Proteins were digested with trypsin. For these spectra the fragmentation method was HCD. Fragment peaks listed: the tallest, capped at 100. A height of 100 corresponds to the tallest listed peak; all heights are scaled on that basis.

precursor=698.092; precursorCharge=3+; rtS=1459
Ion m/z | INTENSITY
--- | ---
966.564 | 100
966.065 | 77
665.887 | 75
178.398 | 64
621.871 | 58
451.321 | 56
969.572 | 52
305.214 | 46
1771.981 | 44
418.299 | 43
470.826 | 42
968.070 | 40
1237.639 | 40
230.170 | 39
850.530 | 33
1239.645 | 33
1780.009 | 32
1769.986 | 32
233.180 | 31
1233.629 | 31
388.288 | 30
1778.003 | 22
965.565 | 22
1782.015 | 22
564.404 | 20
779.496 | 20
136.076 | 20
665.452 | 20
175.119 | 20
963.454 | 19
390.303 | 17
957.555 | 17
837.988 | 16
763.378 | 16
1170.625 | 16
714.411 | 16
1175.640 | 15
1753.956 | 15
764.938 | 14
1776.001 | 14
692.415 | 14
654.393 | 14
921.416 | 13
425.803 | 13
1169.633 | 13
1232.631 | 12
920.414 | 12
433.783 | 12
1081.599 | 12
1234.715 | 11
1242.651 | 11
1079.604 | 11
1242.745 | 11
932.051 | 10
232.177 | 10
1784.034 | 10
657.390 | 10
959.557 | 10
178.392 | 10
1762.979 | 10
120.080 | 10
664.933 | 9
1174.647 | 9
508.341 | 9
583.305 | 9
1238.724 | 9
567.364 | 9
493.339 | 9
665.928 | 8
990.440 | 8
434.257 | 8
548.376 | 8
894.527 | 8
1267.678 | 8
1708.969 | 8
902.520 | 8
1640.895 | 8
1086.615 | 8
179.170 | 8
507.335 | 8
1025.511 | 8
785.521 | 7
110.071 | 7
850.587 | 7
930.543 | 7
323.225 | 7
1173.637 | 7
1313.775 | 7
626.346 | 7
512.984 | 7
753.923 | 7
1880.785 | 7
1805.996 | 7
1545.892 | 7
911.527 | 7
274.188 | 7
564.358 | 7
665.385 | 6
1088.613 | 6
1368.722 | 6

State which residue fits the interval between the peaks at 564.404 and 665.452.
The separation is 101.048, consistent with threonine (T) at residue mass 101.048.

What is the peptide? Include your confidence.
(+304.21)-LK(+304.21)YNDANTK(+304.21)L
Chance of being right: 0.99

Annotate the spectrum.
621.871: b5++
305.214: whole tag
418.299: b1
850.530: y5
965.565: y6
564.404: y2
779.496: y4
136.076: imm Y
665.452: y3
390.303: a1
837.988: y9++
714.411: b7++
764.938: b8++
692.415: precursor-NH3+++
425.803: b2++
1079.604: y7
1242.745: b5
657.390: b6++
507.335: b3++
1313.775: b6
564.358: b4++

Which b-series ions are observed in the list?
b1, b2, b3, b4, b5, b6, b7 and b8.

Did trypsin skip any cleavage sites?
Count: 2. Location: after K2 and K9.